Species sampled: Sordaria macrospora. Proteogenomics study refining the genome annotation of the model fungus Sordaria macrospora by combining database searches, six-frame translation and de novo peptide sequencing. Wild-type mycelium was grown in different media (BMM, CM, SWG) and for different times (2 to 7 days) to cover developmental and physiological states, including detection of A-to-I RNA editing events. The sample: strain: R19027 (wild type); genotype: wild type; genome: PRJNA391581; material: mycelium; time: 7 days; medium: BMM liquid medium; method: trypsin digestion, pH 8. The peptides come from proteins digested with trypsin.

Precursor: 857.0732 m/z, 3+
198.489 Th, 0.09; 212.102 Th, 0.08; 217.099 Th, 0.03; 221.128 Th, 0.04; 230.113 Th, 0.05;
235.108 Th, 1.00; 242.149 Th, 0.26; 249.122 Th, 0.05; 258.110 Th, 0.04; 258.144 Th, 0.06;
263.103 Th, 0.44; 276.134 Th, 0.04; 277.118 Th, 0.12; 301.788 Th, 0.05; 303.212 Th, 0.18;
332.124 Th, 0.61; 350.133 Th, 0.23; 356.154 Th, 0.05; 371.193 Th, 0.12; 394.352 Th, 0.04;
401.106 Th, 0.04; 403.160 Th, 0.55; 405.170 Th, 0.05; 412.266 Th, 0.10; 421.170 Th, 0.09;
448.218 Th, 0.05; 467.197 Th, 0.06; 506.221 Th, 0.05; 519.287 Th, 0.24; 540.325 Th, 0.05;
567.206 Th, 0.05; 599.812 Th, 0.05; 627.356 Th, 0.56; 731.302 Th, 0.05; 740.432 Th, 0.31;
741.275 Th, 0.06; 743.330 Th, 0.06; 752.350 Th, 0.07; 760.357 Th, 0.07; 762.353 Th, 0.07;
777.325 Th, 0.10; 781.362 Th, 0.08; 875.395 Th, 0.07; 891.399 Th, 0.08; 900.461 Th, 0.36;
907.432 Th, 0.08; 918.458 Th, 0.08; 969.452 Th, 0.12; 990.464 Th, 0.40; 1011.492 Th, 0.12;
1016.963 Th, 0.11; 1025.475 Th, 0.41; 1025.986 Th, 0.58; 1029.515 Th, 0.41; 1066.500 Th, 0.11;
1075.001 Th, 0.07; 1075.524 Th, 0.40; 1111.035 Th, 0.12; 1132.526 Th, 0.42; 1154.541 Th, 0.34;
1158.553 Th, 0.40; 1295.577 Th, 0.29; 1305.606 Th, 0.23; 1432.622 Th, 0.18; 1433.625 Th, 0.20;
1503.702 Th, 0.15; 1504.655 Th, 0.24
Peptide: DFSAVATQFVAHYYSTFDTDRK, 99%
Precursor error: +2.2 ppm
Intensity explained: 50%
Bonds covered: 12 of 21
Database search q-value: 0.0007
Source protein: Nuclear transport factor 2 (SMACR_03394, A0A8S8ZU32)
Organism: Sordaria macrospora
Specificity: one end was not made by the enzyme
Order not fixed by the main ion series: D1-F2, A6-Q8, F9-V10, S15-D18, T19-D20, R21-K22
Assigned peaks: 212.102 -> int(TQ-H2O), 221.128 -> int(TF-CO), 230.113 -> int(TQ), 235.108 -> a2+, 242.149 -> int(AVA), 249.122 -> int(TF), 258.144 -> int(SAV), 263.103 -> b2+, 276.134 -> int(QF), 303.212 -> y2+, 332.124 -> b3-H2O+, 350.133 -> b3+, 403.160 -> b4-H2O+, 421.170 -> b4+, 448.218 -> int(ATQF), 519.287 -> y4+, 743.330 -> y12-H2O++, 752.350 -> y12++, 875.395 -> y14++, 969.452 -> y8+, 1016.963 -> b18-H2O++, 1025.475 -> y17++, 1066.500 -> b10+, 1075.001 -> y18++, 1132.526 -> y9+, 1295.577 -> y10+, 1432.622 -> y11+, 1433.625 -> y11+ isotope, 1503.702 -> y12+